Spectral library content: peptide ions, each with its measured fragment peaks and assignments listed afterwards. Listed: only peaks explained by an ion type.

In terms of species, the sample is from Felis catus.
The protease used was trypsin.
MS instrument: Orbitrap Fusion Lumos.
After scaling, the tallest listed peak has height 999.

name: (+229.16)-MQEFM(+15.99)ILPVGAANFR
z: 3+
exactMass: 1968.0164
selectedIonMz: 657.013
mzs: [101.071, 120.080, 175.119, 230.170, 254.149, 305.161, 361.210, 419.203, 489.268, 507.266, 578.304, 618.310, 635.326, 734.397, 737.385, 747.367, 765.379, 814.423, 831.446, 848.416, 912.414, 944.526, 961.499, 997.502, 1025.500, 1057.614]
intensities: [22, 212, 33, 58, 28, 20, 31, 24, 63, 26, 28, 320, 172, 62, 23, 25, 410, 62, 999, 192, 438, 45, 56, 43, 145, 43]
ann: ["immonium Q", "immonium F", "y1", "tag ion", "int. PVG", "y2-17", "b1", "y3-17", "b2", "y4", "y5", "b3", "y6", "y7", "a4", "b4-18", "b4", "y8-17", "y8", "b5-64", "b5", "y9", "b6-64", "a6", "b6", "y10"]
P(correct): 0.99

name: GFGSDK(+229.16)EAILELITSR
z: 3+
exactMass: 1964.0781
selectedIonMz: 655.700
mzs: [102.055, 120.081, 177.102, 205.097, 230.170, 356.216, 363.198, 476.282, 502.253, 589.368, 689.368, 700.399, 718.410, 831.493, 881.002, 944.580, 950.478, 1015.607, 1021.515]
intensities: [151, 613, 295, 84, 500, 100, 183, 262, 105, 446, 154, 135, 602, 999, 506, 429, 177, 186, 199]
ann: ["immonium E", "immonium F", "a2", "b2", "tag ion", "int. ILE", "y3", "y4", "b8-18(2+)", "y5", "int. SDK(+229.16)E", "y6-18", "y6", "y7", "y14(2+)", "y8", "b7", "y9", "b8"]
P(correct): 0.99

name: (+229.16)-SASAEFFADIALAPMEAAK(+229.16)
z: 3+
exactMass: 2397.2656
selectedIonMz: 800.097
mzs: [102.055, 104.053, 120.081, 201.123, 229.118, 230.170, 334.140, 376.276, 438.247, 447.313, 481.206, 518.350, 647.391, 675.351, 778.434, 822.419, 875.486, 946.519, 969.489, 1040.528, 1155.552, 1339.675]
intensities: [53, 48, 562, 65, 51, 326, 142, 407, 64, 141, 60, 181, 178, 563, 124, 737, 999, 132, 140, 102, 682, 81]
ann: ["immonium E", "immonium M", "immonium F", "int. DI-28", "int. DI", "tag ion", "int. FAD", "y1", "y6(2+)", "y2", "int. FFAD", "y3", "y4", "b5", "y5", "b6", "y6", "y7", "b7", "b8", "b9", "b11"]
P(correct): 0.99

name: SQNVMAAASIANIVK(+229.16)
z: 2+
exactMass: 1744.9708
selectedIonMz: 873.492
mzs: [101.071, 104.053, 186.123, 199.072, 214.118, 216.098, 230.170, 330.141, 376.276, 401.213, 429.209, 475.344, 702.471, 773.506, 973.623, 1044.665, 1045.665]
intensities: [95, 101, 186, 175, 236, 840, 439, 562, 999, 206, 324, 749, 338, 533, 454, 367, 457]
ann: ["immonium Q", "immonium M", "int. NV-28", "b2-17", "int. NV", "b2", "tag ion", "b3", "y1", "a4", "b4", "y2", "y4", "y5", "y7", "y8", "y8 iso1"]
P(correct): 0.99